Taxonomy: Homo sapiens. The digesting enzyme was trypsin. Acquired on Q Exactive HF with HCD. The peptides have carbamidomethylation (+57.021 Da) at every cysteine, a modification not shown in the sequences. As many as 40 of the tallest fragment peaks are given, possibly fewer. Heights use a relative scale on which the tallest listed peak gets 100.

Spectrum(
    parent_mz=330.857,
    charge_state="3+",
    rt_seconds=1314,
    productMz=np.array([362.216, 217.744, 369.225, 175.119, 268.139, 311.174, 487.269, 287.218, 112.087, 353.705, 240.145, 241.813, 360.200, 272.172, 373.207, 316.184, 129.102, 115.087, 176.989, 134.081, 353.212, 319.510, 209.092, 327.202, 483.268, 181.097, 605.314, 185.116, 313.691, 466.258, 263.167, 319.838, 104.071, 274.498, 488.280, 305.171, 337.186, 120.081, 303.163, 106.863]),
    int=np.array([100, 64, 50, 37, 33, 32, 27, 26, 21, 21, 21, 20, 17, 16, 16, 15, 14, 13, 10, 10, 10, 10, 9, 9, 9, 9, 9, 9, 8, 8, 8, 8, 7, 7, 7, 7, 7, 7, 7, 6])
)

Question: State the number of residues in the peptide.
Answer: Peptide length = 8 residues.

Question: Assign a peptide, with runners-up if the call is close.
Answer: (pyro)-QRPTRPPR
Est. probability: 99%

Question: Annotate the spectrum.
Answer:
| m/z | ion |
|---|---|
| 175.119 | y1 |
| 272.172 | y2 |
| 369.225 | y3 |
| 185.116 | y3²⁺ |
| 263.167 | y4²⁺ |
| 313.691 | y5²⁺ |
| 362.216 | y6²⁺ |
| 241.813 | y6³⁺ |
| 268.139 | b2 |
| 360.200 | b6²⁺ |
| 353.212 | y6-H2O²⁺ |
| 353.705 | y6-NH3²⁺ |
| 605.314 | b5-NH3 |
| 303.163 | b5-NH3²⁺ |
| 240.145 | a2 |
| 112.087 | imm(R-NH3) |